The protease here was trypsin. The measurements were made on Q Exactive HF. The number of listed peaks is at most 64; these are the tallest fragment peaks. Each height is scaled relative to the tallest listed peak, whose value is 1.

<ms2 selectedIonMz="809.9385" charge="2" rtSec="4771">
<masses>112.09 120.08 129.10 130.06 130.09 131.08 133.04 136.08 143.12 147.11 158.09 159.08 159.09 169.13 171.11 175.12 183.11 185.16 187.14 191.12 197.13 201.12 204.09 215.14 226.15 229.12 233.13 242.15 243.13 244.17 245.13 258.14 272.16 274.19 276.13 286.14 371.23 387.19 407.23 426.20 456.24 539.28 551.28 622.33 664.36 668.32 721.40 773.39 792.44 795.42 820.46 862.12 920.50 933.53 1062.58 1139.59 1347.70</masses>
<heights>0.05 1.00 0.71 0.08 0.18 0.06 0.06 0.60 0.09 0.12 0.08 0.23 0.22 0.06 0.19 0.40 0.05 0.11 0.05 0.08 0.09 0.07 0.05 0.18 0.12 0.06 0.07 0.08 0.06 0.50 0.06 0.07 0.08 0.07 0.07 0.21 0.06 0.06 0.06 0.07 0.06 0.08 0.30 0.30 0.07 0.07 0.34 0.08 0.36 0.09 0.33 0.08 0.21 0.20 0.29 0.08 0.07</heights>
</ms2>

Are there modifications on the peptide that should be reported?
No.

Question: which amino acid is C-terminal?
Lysine, written K.

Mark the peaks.
147.11,y1 +K
244.17,y2 +P
407.23,y3 +Y
551.28,y5 +SG
664.36,y6 +I
820.46,y8 +GV
933.53,y9 +I
1062.58,y10 +E
1347.70,y13 +DGL
159.08,b2 +TG
272.16,b3 +L
387.19,b4 +D
129.10,y1-H2O
130.09,y1-NH3
226.15,y2-H2O
426.20,b5-H2O
539.28,b6-H2O
668.32,b7-H2O
131.08,a2
258.14,internal ISG
286.14,internal GLD
136.08,Imm-Y

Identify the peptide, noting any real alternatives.
TGLDGLEIGVISGYPK - 99%

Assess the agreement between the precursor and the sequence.
Against the calculated m/z of 809.9380, the error is +0.7 ppm.

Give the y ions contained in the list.
y1, y2, y3, y5, y6, y8, y9, y10 and y13.

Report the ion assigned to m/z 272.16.
For m/z 272.16, the assignment is b3: the first 3 residues (TGL), charge 1+.